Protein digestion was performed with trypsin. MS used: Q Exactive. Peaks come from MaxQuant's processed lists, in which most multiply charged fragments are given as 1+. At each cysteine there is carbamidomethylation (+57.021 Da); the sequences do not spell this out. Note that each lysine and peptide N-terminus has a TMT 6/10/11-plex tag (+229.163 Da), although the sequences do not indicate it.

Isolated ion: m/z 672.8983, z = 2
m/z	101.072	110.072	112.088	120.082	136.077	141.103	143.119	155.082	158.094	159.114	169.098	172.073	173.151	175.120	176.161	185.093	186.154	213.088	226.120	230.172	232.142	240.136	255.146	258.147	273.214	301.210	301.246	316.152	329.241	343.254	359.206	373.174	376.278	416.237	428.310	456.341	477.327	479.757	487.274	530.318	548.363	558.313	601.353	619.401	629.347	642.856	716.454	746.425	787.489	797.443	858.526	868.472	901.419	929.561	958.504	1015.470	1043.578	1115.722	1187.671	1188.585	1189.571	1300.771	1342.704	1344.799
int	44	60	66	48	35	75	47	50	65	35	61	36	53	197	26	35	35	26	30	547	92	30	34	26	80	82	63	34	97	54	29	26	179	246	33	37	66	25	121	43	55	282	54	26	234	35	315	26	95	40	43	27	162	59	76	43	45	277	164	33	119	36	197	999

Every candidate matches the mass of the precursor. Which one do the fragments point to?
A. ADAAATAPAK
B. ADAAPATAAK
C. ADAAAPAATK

Option C, ADAAAPAATK.

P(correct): 99%
What each peak is: 376.278 y1, 477.327 y2, 548.363 y3, 619.401 y4, 716.454 y5, 787.489 y6, 858.526 y7, 929.561 y8, 301.210 b1, 416.237 b2, 487.274 b3, 558.313 b4, 629.347 b5, 797.443 b7, 868.472 b8, 273.214 a1, 530.318 a4, 601.353 a5, 1344.799 prec, 240.136 internal AAP, 230.172 cleaved tag